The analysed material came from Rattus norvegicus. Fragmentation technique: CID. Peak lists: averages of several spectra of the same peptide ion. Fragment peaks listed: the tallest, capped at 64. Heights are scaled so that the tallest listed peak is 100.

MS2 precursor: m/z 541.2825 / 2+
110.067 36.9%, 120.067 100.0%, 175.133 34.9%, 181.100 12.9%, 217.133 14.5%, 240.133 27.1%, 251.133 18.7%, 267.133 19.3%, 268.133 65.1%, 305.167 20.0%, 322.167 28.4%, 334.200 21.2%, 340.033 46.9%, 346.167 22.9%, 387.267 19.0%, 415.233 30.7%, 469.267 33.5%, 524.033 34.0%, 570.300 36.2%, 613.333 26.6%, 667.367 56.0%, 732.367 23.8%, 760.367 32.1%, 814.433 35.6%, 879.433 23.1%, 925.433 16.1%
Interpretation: Q[Gln->pyro-Glu]RFPTFFR
Assignment confidence: near certain, 99%
Elemental formula: C53H72N14O11
Theoretical neutral mass: 1080.5505 Da
Matched intensity: 37%
From protein: Gamma-aminobutyric acid type B receptor subunit 1 (Gabbr1, Q9Z0U4)
Position in protein: 277-284
Residues whose order the peaks leave open: Q1-R2, F7-R8
Fragment ions: 268.133 (b2), 305.167 (y2-NH3), 469.267 (y3), 570.300 (y4), 613.333 (b5), 667.367 (y5), 760.367 (b6), 814.433 (y6)